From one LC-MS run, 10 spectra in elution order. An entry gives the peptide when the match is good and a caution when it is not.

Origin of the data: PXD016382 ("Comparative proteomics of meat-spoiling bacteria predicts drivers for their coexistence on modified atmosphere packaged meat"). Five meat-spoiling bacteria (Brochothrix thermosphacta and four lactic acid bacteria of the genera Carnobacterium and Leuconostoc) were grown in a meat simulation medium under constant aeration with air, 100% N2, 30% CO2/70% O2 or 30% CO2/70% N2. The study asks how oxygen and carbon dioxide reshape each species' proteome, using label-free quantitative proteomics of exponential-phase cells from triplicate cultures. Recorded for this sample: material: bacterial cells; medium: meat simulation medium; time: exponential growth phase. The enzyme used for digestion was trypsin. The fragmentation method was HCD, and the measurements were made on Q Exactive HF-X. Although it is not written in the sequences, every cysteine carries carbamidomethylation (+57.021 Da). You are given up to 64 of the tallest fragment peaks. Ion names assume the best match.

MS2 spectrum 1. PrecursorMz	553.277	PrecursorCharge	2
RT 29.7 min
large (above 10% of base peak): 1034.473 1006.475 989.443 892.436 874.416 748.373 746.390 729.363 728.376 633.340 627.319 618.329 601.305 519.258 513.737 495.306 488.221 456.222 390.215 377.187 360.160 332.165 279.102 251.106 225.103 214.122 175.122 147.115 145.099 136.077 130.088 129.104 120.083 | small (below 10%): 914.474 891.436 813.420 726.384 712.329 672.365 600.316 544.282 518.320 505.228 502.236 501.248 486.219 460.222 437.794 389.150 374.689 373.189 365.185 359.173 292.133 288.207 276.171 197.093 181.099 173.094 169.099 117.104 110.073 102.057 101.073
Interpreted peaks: 175.122 = y1 +R | 276.171 = y2 +T | 390.215 = y3 +N | 519.258 = y4 +E | 618.329 = y5 +V | 729.363 = y6 +Q[Ammonia-loss] | 365.185 = y6(2+) | 892.436 = y7 +Y | 1006.475 = y8 +N | 214.122 = b2 +VN | 377.187 = b3 +Y | 488.221 = b4 +Q[Ammonia-loss] | 373.189 = y3-17 | 501.248 = y4-18 | 502.236 = y4-17 | 600.316 = y5-18 | 601.305 = y5-17 | 874.416 = y7-18 | 989.443 = y8-17 | 197.093 = b2-17 | 359.173 = b3-18 | 360.160 = b3-17 | 460.222 = a4 | 389.150 = internal NYQ[Ammonia-loss] | 102.057 = imm(E) | 136.077 = imm(Y)
Leading candidate: VNYQ[Ammonia-loss]VENTR (low)

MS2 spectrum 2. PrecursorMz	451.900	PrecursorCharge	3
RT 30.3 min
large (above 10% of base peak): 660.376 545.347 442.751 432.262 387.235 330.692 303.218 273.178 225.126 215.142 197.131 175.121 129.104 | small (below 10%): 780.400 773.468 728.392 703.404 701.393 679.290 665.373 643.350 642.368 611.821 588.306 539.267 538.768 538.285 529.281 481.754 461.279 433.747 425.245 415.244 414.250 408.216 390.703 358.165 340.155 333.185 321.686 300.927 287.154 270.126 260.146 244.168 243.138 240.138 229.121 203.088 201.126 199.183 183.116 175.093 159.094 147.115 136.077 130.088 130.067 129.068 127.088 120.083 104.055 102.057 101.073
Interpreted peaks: 147.115 = y1 +K | 461.279 = y4 +KGE | 665.373 = y6 +GF | 333.185 = y6(2+) | 780.400 = y7 +N[Deamidated] | 390.703 = y7(2+) | 611.821 = y10(2+) +KQW | 408.216 = y10(3+) | 260.146 = b2 +MK | 129.104 = y1-18 | 130.088 = y1-17 | 130.067 = y2-17(2+) | 538.768 = y9-18(2+) | 539.267 = y9-17(2+) | 101.073 = imm(Q) | 102.057 = imm(E) | 104.055 = imm(M) | 120.083 = imm(F) | 159.094 = imm(W)
Leading candidate: MKQWN[Deamidated]GFKGEK (moderate)

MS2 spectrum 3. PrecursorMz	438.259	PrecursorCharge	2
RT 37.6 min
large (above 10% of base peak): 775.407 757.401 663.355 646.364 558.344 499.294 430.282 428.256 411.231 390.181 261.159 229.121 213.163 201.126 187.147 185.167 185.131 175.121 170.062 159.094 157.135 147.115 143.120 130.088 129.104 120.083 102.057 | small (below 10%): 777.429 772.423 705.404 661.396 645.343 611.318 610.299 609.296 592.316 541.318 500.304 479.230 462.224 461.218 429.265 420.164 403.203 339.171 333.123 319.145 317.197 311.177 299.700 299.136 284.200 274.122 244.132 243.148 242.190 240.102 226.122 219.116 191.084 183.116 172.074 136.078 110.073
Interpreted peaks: 147.115 = y1 +K | 261.159 = y2 +N | 479.230 = y3 +W[Dioxidation] | 592.316 = y4 +I | 663.355 = y5 +A | 213.163 = b2 +VI | 284.200 = b3 +A | 129.104 = y1-18 | 130.088 = y1-17 | 243.148 = y2-18 | 244.132 = y2-17 | 461.218 = y3-18 | 185.167 = a2 | 403.203 = internal AIW[Dioxidation] | 159.094 = imm(W)
Leading candidate: VIAIW[Dioxidation]NK (high)

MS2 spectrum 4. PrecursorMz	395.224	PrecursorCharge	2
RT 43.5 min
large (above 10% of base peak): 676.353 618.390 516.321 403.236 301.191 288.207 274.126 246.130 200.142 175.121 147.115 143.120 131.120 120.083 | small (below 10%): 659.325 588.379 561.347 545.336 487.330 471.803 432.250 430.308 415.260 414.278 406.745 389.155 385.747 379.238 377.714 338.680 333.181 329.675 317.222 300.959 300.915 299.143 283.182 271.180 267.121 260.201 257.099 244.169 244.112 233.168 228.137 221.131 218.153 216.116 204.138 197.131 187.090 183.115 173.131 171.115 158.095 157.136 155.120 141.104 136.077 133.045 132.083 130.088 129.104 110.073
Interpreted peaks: 147.115 = y1 +K | 218.153 = y2 +A | 333.181 = y3 +D | 432.250 = y4 +V | 545.336 = y5 +L | 244.112 = b2 +GW | 129.104 = y1-18 | 130.088 = y1-17 | 200.142 = y2-18 | 216.116 = a2
Leading candidate: GWLVDAK picked at isotope +1 (high)

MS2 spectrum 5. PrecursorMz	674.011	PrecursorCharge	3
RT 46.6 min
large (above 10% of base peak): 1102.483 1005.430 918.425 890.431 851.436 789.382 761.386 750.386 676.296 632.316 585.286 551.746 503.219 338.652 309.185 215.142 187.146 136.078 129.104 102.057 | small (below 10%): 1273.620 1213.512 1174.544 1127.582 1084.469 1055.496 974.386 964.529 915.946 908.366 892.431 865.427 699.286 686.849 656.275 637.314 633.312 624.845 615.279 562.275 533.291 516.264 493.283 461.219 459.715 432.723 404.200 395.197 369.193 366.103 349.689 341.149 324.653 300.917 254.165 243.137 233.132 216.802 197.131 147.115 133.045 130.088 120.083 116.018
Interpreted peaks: 147.115 = y1 +K | 493.283 = y4 +FAQ | 750.386 = y7 +GAE | 851.436 = y8 +T | 964.529 = y9 +L | 1127.582 = y10 +Y | 632.316 = b5 | 892.431 = b7 +PY | 1055.496 = b8 +Y | 129.104 = y1-18 | 130.088 = y1-17 | 1273.620 = y11-17 | 637.314 = y11-17(2+) | 615.279 = b5-17 | 102.057 = imm(E) | 120.083 = imm(F) | 136.078 = imm(Y)
Leading candidate: KYPENPYYLTGAEFAQK picked at isotope +1 (high)

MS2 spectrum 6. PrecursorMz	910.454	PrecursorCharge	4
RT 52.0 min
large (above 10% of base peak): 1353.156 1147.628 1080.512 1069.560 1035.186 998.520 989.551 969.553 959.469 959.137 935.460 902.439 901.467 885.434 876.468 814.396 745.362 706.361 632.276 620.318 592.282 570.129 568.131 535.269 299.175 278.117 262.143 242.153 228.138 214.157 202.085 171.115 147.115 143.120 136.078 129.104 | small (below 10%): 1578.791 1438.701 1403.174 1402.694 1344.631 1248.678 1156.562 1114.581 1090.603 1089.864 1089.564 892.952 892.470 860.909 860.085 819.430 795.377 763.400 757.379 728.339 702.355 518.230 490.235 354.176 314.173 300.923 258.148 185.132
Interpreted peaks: 147.115 = y1 +K | 262.143 = y2 +D | 620.318 = y5 +NMI | 757.379 = y6 +H | 814.396 = y7 +G | 885.434 = y8 +A | 998.520 = y9 +L | 1069.560 = y10 +A | 702.355 = y13(2+) +GNY | 795.377 = y15(2+) +GE | 860.909 = y16(2+) +M | 1080.512 = y20(2+) | 1353.156 = y26(2+) | 902.439 = y26(3+) | 1402.694 = y27(2+) +V | 935.460 = y27(3+) | 959.137 = y28(3+) +A | 171.115 = b2 +GI | 258.148 = b3 +S | 129.104 = y1-18 | 1344.631 = y26-17(2+) | 354.176 = b4-18 | 518.230 = b5-17 | 632.276 = b6-17 | 745.362 = b7-17 | 1403.174 = b28-18(2+) | 143.120 = a2 | 185.132 = internal LA | 202.085 = internal SN | 228.138 = internal NL | 242.153 = internal LAG | 278.117 = internal NY | 299.175 = internal NLA | 136.078 = imm(Y) | 959.469 = y28(3+)+i
Leading candidate: GISNYNLAVGAGTMKPDQVMGEGNYALAGHNMIDK picked at isotope +2 (high)

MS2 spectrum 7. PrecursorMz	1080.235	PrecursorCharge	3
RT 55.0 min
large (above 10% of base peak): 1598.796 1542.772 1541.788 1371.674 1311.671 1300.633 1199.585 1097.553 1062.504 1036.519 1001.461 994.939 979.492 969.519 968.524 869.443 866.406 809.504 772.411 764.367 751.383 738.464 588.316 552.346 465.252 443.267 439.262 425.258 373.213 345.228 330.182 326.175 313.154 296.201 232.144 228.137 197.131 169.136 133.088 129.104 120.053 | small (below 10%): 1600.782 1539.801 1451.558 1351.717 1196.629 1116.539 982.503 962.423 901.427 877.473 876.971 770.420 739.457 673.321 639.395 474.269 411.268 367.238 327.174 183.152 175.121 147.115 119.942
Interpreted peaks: 175.121 = y1 +R | 232.144 = y2 +G | 345.228 = y3 +L | 474.269 = y4 +E | 588.316 = y5 +N | 751.383 = y6 +Y | 866.406 = y7 +D | 979.492 = y8 +I | 1036.519 = y9 +G | 1199.585 = y10 +Y | 1300.633 = y11 +T | 1371.674 = y12 +A | 1541.788 = y14 +GL | 1598.796 = y15 +G | 330.182 = b3 +SNK | 443.267 = b4 +I | 639.395 = b6 +PV | 738.464 = b7 +V | 809.504 = b8 +A | 1539.801 = b15 | 770.420 = b15(2+) | 876.971 = b18(2+) +VGG | 313.154 = b3-17 | 425.258 = b4-18 | 169.136 = internal PV-28 | 197.131 = internal PV | 228.137 = internal QV | 296.201 = internal PVV | 367.238 = internal PVVA | 877.473 = b18(2+)+i
Leading candidate: SNKIPVVAGSTEQVEVGGLATYGIDYNELGR picked at isotope +2 (very high)

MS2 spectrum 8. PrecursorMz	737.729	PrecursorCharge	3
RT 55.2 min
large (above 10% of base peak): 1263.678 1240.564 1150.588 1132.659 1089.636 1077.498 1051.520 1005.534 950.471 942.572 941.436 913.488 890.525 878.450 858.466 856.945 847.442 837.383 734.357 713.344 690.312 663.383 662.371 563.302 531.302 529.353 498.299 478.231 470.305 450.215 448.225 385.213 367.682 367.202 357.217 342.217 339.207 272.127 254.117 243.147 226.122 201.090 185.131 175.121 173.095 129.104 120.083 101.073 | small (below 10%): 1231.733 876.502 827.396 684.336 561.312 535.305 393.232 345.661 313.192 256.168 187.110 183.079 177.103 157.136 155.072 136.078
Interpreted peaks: 175.121 = y1 +R | 478.231 = y4 +SSE | 690.312 = y6 +PD | 345.661 = y6(2+) | 837.383 = y7 +F | 950.471 = y8 +I | 1051.520 = y9 +T | 1150.588 = y10 +V | 1263.678 = y11 +I | 856.945 = y16(2+) | 913.488 = y17(2+) +L | 201.090 = b2 +EA | 272.127 = b3 +A | 385.213 = b4 +L | 498.299 = b5 +L | 183.079 = b2-18 | 254.117 = b3-18 | 367.202 = b4-18 | 173.095 = a2 | 357.217 = a4 | 470.305 = a5 | 157.136 = internal AL-28 | 185.131 = internal AL | 226.122 = internal PAG | 256.168 = internal AAL | 339.207 = internal LPAG | 450.215 = internal PAGSH | 563.302 = internal PAGSHI | 120.083 = imm(F)
Leading candidate: EAALLPAGSHIVTIFPDSSER picked at isotope +1 (very high)

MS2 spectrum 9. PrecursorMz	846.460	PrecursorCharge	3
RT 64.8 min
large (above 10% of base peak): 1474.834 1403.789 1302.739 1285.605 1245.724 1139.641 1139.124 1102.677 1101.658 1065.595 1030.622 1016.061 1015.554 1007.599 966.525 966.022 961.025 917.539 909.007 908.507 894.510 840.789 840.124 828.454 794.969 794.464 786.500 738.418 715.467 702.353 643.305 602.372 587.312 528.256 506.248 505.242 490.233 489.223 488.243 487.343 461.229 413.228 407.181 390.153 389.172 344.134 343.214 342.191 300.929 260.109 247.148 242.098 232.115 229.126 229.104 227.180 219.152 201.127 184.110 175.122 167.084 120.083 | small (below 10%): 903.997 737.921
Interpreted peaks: 175.122 = y1 +R | 487.343 = y4 +ALK | 602.372 = y5 +D | 786.500 = y7 +AI | 917.539 = y8 +M | 1030.622 = y9 +I | 1101.658 = y10 +A | 1245.724 = y12 +GS | 1302.739 = y13 +G | 1403.789 = y14 +T | 1474.834 = y15 +A | 737.921 = y15(2+) | 794.464 = y16(2+) +L | 908.507 = y18(2+) +PM | 966.022 = y19(2+) +D | 1015.554 = y20(2+) +V | 260.109 = b2 +QM | 407.181 = b3 +F | 506.248 = b4 +V | 242.098 = b2-18 | 389.172 = b3-18 | 390.153 = b3-17 | 488.243 = b4-18 | 489.223 = b4-17 | 587.312 = b5-18 | 232.115 = a2 | 219.152 = internal FV-28 | 229.104 = internal PM | 247.148 = internal FV | 342.191 = internal PML | 344.134 = internal DPM | 413.228 = internal PMLA | 120.083 = imm(F) | 738.418 = y15(2+)+i | 794.969 = y16(2+)+i | 909.007 = y18(2+)+i | 966.525 = y19(2+)+i | 1016.061 = y20(2+)+i
Leading candidate: QMFVVDPMLATGGSAIMAIDALKR picked at isotope +2 (very high)

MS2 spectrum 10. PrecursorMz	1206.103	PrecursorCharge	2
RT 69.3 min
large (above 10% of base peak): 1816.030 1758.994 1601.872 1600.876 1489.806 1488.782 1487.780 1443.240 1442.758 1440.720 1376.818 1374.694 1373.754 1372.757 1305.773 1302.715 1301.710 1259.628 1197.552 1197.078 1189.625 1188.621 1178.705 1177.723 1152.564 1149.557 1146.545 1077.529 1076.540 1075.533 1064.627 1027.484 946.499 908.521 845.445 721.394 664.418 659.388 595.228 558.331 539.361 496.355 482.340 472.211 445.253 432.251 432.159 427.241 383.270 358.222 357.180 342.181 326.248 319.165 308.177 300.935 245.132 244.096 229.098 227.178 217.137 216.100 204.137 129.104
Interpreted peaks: 204.137 = y2 +GK | 319.165 = y3 +D | 432.251 = y4 +I | 659.388 = y6 +NL | 845.445 = y8 +GE | 946.499 = y9 +T | 1075.533 = y10 +E | 1188.621 = y11 +L | 1301.710 = y12 +L | 1372.757 = y13 +A | 1487.780 = y14 +D | 1600.876 = y15 +L | 244.096 = b2 +NE | 357.180 = b3 +L | 472.211 = b4 +D | 129.104 = y1-18 | 216.100 = a2 | 1076.540 = y10+i | 1189.625 = y11+i | 1302.715 = y12+i | 1373.754 = y13+i | 1488.782 = y14+i | 1601.872 = y15+i
Leading candidate: NELDSSYLDALLETGENLIDGK picked at isotope +2 (very high)